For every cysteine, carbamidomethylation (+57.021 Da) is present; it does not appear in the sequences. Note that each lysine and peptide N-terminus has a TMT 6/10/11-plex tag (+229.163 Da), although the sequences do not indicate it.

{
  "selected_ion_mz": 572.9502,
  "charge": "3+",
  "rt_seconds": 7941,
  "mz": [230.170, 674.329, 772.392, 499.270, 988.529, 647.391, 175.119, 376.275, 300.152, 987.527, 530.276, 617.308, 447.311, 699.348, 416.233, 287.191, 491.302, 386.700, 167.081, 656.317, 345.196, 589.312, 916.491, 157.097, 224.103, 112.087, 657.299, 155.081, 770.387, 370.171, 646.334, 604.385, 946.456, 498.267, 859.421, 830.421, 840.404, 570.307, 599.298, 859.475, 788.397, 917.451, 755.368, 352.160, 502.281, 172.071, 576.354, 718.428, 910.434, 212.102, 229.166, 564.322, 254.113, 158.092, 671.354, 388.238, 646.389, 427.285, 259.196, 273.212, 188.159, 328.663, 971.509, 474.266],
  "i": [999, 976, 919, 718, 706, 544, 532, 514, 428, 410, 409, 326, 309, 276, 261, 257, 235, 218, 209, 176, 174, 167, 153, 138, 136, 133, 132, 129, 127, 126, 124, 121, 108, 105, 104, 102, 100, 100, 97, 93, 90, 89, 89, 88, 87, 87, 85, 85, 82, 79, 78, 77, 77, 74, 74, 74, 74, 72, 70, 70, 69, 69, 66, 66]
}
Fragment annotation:
| m/z | ion |
|---|---|
| 112.087 | imm(R-NH3) |
| 158.092 | y1-NH3 |
| 175.119 | y1 |
| 212.102 | int. PGG |
| 230.170 | cleaved tag |
| 300.152 | int. AVE |
| 345.196 | b1 |
| 370.171 | int. PGGSA |
| 386.700 | y8^2 |
| 388.238 | a2 |
| 416.233 | b2 |
| 474.266 | y4 |
| 502.281 | a3 |
| 530.276 | b3 |
| 589.312 | a4 |
| 599.298 | b4-H2O |
| 617.308 | b4 |
| 646.334 | a5 |
| 656.317 | b5-H2O |
| 657.299 | b5-NH3 |
| 674.329 | b5 |
| 755.368 | y8-NH3 |
| 772.392 | y8 |
| 840.404 | b7-H2O |
| 859.421 | y9 |
| 946.456 | y10 |
Putative peptide: DANSGPSSPGGSAVER
Conf.: very strong, 99%
Modifications: only the fixed ones
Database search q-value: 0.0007
Protein's organism: Chlamydomonas reinhardtii
Neutral mass: 1715.829 Da
Probably mixed in: GPDAEAK/2 at m/z 573.33, with y1 376.275, y2 447.311, b3 499.270, b4 570.307, y3 576.354, y4 647.391, b5 699.348, b6 770.387, y6 859.475

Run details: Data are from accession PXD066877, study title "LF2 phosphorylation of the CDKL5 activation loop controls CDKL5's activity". The sample derives from Chlamydomonas reinhardtii. Experimental condition: method: TMT 6-plex, Q Exactive Plus. The protein sample was treated with trypsin for digestion. Fragmented using HCD.